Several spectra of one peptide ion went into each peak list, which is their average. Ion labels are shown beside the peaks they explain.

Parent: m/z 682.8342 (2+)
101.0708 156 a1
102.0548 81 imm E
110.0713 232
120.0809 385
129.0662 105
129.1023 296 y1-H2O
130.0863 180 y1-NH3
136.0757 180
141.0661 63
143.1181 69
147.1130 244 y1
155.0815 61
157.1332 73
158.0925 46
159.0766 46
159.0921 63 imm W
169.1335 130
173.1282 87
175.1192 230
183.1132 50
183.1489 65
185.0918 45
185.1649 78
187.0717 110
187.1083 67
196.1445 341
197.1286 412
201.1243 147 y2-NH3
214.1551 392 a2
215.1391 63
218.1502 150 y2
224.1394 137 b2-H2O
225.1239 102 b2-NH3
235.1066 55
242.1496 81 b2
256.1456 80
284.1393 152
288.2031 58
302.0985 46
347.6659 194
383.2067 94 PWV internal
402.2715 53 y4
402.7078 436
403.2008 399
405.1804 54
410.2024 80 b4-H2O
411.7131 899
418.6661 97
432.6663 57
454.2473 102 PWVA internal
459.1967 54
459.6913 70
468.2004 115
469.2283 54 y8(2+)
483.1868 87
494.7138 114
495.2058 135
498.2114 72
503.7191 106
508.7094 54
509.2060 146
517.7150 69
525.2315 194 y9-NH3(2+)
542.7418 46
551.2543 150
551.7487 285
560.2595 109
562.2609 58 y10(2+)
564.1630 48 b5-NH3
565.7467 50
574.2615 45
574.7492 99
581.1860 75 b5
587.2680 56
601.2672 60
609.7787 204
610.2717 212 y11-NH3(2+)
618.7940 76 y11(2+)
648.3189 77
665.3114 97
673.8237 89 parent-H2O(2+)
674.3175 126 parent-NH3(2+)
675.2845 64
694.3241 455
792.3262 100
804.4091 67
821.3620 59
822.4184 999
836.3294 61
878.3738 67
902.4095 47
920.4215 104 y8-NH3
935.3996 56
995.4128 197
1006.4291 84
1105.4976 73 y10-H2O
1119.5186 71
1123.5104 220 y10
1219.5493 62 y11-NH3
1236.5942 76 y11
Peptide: QLGEDPWVAIAK, carrying a potassium ion in place of a proton (+37.956 Da) at an undetermined site
Assignment confidence: 0.99

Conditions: Organism of origin: Escherichia coli. The peptide ions were fragmented by HCD.